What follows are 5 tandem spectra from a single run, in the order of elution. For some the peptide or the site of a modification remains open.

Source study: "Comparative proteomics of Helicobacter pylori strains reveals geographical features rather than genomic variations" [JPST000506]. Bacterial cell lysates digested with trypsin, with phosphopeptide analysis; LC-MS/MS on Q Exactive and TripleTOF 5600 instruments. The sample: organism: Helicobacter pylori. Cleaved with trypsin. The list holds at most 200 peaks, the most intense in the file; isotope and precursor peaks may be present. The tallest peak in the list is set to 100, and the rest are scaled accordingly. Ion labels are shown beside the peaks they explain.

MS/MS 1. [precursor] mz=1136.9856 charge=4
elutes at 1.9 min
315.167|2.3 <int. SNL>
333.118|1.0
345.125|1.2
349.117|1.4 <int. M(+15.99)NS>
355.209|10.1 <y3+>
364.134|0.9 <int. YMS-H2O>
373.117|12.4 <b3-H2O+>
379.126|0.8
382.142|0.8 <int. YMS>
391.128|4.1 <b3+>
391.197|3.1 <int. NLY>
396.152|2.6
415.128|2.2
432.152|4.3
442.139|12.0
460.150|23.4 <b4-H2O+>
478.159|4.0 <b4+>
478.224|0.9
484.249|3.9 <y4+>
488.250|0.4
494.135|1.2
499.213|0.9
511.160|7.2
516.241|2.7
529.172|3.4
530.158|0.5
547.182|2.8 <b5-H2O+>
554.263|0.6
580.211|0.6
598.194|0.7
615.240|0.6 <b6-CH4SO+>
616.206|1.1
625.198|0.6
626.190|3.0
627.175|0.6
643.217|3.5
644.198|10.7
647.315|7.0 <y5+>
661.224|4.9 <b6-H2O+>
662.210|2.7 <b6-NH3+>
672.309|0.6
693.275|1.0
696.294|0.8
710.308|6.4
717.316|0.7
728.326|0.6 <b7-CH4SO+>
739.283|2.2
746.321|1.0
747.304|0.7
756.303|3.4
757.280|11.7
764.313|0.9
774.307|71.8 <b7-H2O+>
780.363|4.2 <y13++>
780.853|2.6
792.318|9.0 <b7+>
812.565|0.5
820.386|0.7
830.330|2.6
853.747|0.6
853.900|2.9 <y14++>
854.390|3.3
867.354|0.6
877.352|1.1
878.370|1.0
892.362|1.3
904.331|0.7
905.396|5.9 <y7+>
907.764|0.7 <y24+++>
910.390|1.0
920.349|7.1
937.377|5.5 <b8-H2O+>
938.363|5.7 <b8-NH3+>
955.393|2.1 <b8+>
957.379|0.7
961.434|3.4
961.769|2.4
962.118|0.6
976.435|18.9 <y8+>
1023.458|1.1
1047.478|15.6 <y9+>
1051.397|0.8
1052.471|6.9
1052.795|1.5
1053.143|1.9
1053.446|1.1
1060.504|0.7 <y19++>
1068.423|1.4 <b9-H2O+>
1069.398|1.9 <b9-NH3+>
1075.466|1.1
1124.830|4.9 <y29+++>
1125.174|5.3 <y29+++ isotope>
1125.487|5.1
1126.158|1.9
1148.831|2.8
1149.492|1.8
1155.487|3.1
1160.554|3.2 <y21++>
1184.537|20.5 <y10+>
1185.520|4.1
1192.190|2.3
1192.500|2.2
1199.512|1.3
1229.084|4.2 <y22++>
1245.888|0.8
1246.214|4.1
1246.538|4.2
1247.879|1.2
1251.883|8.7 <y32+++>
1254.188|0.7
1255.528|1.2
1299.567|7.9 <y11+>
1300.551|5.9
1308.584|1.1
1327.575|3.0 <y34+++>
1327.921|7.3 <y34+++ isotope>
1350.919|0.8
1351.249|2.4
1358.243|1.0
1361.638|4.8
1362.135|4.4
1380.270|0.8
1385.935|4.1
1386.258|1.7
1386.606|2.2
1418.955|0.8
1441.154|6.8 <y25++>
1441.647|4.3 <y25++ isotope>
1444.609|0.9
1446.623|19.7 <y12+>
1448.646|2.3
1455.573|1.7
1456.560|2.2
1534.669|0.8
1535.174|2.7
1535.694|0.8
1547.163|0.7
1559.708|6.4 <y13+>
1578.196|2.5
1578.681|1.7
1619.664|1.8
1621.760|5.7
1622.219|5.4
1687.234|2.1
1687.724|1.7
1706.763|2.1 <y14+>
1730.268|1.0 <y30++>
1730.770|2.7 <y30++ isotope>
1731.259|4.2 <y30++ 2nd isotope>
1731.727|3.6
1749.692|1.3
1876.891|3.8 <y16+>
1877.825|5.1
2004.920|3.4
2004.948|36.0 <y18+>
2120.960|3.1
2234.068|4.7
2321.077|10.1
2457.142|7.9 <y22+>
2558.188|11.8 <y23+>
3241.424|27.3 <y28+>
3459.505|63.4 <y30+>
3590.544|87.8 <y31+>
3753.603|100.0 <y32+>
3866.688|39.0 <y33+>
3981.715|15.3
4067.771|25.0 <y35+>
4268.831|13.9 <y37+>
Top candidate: EM(+15.99)NSSNLYMSMSSWC(+57.02)YTHSLDGAGLFLFDHAAEEYEHAK (0.99)
Precursor neutral mass: 4543.913 Da | Order not shown by the fragments: E1-M2, S12-W14, S19-L20, G22-A23, G24-L25, H37-K39

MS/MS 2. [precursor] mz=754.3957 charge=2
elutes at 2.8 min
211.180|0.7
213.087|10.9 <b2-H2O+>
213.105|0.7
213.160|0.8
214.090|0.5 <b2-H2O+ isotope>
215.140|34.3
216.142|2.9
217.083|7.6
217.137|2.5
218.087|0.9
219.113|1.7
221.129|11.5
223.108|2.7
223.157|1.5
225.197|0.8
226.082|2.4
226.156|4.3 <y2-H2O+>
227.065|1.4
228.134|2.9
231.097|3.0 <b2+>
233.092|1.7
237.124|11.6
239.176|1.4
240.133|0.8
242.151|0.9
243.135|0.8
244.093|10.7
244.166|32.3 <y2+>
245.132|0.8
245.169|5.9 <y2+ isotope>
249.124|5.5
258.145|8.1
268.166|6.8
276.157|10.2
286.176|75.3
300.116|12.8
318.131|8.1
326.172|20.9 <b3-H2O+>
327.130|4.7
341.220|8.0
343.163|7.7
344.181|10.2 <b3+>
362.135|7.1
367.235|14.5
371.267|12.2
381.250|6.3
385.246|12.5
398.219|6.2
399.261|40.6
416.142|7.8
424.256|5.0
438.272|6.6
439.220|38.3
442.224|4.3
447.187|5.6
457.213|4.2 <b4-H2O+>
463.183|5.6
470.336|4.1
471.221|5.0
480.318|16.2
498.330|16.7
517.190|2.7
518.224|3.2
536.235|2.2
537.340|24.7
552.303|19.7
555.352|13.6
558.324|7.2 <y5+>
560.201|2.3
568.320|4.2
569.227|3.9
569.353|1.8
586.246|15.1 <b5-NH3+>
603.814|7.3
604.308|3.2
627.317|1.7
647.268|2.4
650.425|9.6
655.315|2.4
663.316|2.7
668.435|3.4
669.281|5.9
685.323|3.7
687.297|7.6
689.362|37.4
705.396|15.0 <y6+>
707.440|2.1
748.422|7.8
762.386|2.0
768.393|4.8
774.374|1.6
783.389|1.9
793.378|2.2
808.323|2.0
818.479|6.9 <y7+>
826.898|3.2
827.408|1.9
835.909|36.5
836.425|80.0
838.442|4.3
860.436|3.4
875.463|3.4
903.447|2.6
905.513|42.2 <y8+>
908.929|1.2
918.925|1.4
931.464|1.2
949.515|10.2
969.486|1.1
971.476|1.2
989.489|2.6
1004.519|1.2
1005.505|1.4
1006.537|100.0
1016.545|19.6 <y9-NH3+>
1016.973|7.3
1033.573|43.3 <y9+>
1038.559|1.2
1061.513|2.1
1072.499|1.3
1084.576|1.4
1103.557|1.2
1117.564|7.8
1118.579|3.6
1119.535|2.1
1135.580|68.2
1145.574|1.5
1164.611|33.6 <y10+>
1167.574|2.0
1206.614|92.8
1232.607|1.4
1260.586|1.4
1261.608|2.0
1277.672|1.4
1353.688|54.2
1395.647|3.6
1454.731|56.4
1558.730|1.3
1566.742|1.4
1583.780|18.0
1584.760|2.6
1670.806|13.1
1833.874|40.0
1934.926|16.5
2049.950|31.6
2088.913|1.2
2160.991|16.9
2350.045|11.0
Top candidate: ETLMQSLFNSIPK (0.99)
Precursor neutral mass: 1506.777 Da | Order not shown by the fragments: E1-T2, N9-I11, P12-K13
Looks chimeric with: TIALVGLGDQDTYSETFAEGIFHIYEK/4 at m/z 755.13, with 215.140 [b2+] | 276.157 [y2+] | 286.176 [b3+] | 399.261 [b4+] | 439.220 [y3+] | 498.330 [b5+] | 552.303 [y4+] | 555.352 [b6+] | 668.435 [b7+] | 689.362 [y5+] | 949.515 [y7+] | 1006.537 [y8+] | 1135.580 [y9+] | 1206.614 [y10+] | 1353.688 [y11+] | 1454.731 [y12+] | 1583.780 [y13+] | 1670.806 [y14+] | 1833.874 [y15+] | 1934.926 [y16+] | 2049.950 [y17+] | 2350.045 [y20+]

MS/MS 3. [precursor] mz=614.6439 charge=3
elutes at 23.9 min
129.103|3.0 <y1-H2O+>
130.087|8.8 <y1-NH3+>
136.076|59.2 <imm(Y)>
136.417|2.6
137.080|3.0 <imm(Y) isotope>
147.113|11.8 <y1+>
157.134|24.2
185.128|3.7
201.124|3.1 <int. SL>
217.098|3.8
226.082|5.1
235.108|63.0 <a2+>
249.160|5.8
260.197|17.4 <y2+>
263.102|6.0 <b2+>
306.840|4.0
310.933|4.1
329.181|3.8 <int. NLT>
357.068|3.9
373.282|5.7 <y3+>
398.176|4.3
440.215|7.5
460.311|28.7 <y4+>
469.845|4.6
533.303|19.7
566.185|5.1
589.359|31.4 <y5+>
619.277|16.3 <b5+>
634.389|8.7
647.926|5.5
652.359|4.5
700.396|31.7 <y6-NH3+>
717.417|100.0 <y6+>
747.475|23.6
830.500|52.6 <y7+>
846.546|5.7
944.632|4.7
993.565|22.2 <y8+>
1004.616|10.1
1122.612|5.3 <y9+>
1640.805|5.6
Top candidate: DFENLTEYLQESLLK (0.99)
Precursor neutral mass: 1840.910 Da | Order not shown by the fragments: D1-F2, E3-L5

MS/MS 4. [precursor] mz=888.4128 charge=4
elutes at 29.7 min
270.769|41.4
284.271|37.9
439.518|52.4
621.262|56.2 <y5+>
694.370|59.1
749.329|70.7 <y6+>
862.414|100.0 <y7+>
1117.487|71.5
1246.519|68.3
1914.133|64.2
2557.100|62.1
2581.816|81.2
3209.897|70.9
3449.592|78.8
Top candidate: DNETFHLM(+15.99)EQLATQGAEANISMQLIQMEGER (0.35); alternatively DNETFHLMEQLATQGAEANISM(+15.99)QLIQMEGER (0.25); alternatively other (0.40)
Too few site-determining ions to place the modification firmly.
Precursor neutral mass: 3549.622 Da

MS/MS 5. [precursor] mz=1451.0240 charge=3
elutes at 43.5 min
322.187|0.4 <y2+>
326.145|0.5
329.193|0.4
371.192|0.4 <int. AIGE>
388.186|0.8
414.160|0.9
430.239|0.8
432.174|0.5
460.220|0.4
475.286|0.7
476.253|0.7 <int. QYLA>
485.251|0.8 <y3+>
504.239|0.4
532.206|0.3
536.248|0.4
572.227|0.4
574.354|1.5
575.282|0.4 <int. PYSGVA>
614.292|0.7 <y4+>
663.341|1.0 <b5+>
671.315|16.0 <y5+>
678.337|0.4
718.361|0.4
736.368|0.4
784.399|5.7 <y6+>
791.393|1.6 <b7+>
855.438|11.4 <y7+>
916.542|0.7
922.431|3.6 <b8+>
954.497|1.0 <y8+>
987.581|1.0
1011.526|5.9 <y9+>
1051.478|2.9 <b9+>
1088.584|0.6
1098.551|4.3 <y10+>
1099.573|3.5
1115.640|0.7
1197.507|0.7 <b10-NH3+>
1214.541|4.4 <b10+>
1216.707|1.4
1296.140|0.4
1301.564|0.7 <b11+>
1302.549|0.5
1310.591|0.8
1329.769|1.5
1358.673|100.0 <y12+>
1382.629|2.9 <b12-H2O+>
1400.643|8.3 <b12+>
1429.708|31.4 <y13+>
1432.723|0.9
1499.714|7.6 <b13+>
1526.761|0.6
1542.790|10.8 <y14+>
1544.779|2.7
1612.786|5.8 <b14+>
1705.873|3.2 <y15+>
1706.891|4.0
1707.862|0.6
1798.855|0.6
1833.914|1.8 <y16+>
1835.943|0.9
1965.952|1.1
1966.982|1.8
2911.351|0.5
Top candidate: KLEEYGAMEYSVVINASASDSAAMQYLAPYSGVAIGEYFR (0.90)
Precursor neutral mass: 4350.050 Da | Order not shown by the fragments: K1-Y5, G6-A7, N15-M24, P29-Y30, F39-R40